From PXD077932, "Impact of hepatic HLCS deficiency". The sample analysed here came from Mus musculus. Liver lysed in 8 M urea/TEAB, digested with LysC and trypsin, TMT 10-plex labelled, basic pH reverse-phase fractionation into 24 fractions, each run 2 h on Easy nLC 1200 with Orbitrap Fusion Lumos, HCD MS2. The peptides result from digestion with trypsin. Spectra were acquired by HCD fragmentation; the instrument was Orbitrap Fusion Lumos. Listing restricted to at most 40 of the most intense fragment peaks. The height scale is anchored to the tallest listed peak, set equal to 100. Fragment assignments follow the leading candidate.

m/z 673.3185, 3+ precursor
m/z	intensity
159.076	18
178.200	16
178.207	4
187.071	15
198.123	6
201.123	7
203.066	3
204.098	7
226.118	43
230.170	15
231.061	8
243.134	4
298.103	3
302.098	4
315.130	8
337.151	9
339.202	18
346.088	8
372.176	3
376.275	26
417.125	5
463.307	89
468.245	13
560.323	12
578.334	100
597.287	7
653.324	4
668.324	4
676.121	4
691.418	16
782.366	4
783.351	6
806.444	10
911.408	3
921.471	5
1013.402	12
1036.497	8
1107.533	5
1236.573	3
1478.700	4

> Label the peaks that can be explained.
159.08: a2
187.07: b2
198.12: int QP-CO
203.07: int DS
226.12: int QP
230.17: tag ion
231.06: int DD
243.13: int LE
298.10: b3-NH3
302.10: int ADD
315.13: b3
339.20: int PQL
346.09: int DDD
372.18: int LEE
376.28: y1
417.13: int ADDD
463.31: y2
468.25: int PQLE
560.32: y3-H2O
578.33: y3
597.29: int PQLEE
653.32: b6
668.32: int PQLEEA
691.42: y4
782.37: b7
806.44: y5
911.41: b8
921.47: y6
1036.50: y7
1107.53: y8
1236.57: y9
1478.70: y11

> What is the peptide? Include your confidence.
DAQPQLEEADDDLDSK[TMT6plex] [near certain, 99%]